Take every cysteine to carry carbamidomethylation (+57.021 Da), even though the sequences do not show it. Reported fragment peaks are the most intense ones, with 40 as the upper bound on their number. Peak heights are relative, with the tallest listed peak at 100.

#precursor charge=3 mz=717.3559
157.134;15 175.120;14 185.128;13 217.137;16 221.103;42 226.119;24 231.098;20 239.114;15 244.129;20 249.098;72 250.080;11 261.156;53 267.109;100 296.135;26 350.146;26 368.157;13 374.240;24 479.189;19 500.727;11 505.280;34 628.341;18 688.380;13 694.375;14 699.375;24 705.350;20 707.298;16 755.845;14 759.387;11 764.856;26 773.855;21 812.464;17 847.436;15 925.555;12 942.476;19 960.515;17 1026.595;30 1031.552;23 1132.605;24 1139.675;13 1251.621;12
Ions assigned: 261.156: y2 +NK, 374.240: y3 +L, 505.280: y4 +M, 847.436: y7 +NEV, 960.515: y8 +L, 1031.552: y9 +A, 1132.605: y10 +T, 942.476: y17++, 267.109: b2 +EH, 368.157: b3 +T, 773.855: b14++, 244.129: y2-NH3, 350.146: b3-H2O, 479.189: b4-H2O, 707.298: b6-H2O, 500.727: b9-H2O++, 764.856: b14-H2O++, 239.114: a2, 157.134: internal AL-CO, 185.128: internal AL, 231.098: internal TE, 296.135: internal GHT
Peptide matches:
- EHTEIDVGHTALNEVMLNK (confidence 99%)
Formula: C91H148N26O32S; Calculated mass: 2149.0474 Da; Mass error: -0.7 ppm; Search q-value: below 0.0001; Precursor neutral mass: 2149.046 Da; Residues whose order the peaks leave open: E1-H2, E4-H9, N13-E14, N18-K19

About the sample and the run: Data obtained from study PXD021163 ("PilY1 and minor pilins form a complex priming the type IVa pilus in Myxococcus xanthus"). Sample species: Myxococcus xanthus DK 1622. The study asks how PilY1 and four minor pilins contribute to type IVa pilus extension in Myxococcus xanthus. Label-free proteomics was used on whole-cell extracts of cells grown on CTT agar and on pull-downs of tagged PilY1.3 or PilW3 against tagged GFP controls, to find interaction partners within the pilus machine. Cells lysed in 2% SLS at 95 °C, reduced (TCEP), alkylated (iodoacetamide), acetone precipitated, trypsin digested, C18 desalted; nanoLC C18 120 min gradient on Q Exactive Plus, data-dependent MS/MS, label-free quantification (iBAQ). Recorded for this sample: strain: DK1622 derivative. Proteolytic enzyme: trypsin.